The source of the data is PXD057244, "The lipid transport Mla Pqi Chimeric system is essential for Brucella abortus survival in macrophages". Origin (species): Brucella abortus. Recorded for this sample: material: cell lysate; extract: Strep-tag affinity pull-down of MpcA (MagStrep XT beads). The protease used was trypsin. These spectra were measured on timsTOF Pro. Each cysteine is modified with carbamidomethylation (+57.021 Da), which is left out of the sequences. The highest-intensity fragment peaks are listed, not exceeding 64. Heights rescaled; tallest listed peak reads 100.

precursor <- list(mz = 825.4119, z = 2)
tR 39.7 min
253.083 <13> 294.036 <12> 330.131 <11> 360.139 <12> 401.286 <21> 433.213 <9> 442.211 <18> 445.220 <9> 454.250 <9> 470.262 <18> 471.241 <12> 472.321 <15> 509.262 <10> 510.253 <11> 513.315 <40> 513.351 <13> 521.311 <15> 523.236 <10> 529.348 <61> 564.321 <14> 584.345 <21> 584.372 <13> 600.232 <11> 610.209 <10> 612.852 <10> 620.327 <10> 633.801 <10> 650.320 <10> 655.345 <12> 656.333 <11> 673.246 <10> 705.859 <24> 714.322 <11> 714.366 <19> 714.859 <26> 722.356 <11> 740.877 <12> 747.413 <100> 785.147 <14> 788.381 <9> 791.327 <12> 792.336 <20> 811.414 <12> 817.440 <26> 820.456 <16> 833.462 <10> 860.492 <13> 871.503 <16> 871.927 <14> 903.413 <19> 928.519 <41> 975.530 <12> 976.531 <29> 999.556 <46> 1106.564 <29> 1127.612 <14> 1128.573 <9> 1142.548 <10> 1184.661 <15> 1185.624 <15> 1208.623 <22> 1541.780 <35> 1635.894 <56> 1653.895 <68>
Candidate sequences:
* IAEETMDIYAPLAGR (0.90)
Precursor error: -2.3 ppm; Bonds covered: 6 of 14; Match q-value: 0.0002; Protein: GTP pyrophosphokinase rsh (rsh, Q57E90); Taxon: Brucella abortus; Measured neutral mass: 1648.809 Da
Fragment matches: 747.413 (y7); 513.315 (y5); 1106.564 (y10); 584.345 (y6); 903.413 (b8); 860.492 (y8); 975.530 (y9)